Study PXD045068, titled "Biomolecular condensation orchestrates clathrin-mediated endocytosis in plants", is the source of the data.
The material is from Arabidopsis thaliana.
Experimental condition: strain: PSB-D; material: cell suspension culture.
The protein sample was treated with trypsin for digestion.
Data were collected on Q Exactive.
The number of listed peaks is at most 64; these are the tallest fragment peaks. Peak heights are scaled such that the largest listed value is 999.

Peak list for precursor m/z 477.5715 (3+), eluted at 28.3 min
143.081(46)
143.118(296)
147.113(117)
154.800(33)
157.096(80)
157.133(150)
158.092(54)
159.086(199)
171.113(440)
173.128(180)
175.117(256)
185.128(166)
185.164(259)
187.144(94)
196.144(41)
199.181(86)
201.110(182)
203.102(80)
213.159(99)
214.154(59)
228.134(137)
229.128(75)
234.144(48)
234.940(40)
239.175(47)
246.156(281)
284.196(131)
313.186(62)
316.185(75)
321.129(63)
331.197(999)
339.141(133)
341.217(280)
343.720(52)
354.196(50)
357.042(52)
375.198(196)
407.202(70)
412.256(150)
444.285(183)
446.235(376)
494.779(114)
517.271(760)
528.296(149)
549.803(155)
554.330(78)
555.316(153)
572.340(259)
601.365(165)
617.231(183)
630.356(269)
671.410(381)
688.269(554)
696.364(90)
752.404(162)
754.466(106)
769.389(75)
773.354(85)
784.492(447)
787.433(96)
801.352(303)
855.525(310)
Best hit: SNHYDALLAAEAR
P(correct): 0.99
Runners-up: none in contention
Modified residues: none
Chemical formula: C61H95N19O21
Mass error: -1.6 ppm
Intensity explained: 32%
Precursor neutral mass: 1429.693 Da
Peak labels: 175.12 y1, 246.16 y2, 375.20 y3, 446.24 y4, 517.27 y5, 630.36 y6, 339.14 b3, 617.23 b5, 688.27 b6, 801.35 b7, 158.09 y1-NH3, 229.13 y2-NH3, 321.13 b3-H2O, 773.35 a7